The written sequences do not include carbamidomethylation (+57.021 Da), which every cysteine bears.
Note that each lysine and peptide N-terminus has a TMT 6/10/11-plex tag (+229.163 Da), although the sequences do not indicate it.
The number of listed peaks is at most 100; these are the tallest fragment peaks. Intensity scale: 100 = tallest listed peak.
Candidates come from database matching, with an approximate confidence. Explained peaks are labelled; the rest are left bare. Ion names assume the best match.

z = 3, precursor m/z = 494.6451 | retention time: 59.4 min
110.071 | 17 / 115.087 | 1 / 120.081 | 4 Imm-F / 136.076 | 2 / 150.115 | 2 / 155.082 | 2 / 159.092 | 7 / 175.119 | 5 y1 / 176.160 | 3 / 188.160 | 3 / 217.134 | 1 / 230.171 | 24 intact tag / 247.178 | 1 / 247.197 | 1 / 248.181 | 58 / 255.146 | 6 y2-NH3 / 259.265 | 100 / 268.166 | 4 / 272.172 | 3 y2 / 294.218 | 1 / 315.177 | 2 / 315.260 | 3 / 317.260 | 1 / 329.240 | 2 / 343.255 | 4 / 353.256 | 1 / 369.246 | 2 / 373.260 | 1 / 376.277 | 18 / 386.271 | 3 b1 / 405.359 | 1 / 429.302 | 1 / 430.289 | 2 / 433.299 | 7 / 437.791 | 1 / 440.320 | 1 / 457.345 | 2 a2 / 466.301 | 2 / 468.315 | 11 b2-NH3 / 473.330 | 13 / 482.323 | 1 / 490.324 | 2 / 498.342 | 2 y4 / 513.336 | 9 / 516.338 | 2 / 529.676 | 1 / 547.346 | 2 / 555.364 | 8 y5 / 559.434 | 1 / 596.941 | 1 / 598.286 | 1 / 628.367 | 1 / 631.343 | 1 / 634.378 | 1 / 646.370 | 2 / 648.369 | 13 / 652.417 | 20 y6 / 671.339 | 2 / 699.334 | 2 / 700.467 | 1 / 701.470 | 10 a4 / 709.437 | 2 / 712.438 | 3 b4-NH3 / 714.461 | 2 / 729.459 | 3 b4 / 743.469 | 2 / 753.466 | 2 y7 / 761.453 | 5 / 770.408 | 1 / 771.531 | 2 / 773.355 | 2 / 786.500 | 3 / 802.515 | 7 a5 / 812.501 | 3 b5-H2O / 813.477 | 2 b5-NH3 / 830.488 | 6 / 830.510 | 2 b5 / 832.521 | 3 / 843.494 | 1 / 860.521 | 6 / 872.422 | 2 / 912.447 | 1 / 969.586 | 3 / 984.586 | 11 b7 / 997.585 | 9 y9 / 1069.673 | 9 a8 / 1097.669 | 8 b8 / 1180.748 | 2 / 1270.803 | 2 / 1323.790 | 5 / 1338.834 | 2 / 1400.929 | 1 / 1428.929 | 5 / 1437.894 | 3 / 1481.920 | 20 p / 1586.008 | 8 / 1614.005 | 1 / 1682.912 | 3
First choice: RVPFTPGLIPR
Estimated confidence: secure, 99%
Not ruled out: none
Mods: only the fixed ones
Calculated monoisotopic mass: 1480.9081 Da
Bond coverage: 9 of 10
Organism: Bacillus subtilis

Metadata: Species sampled: Bacillus subtilis PY79. Experimental condition: strain: PY79; material: mature spores; extract: high pH reversed-phase peptide fraction; fraction: 8. The proteins underwent trypsin digestion. Instrument of acquisition: Orbitrap Fusion.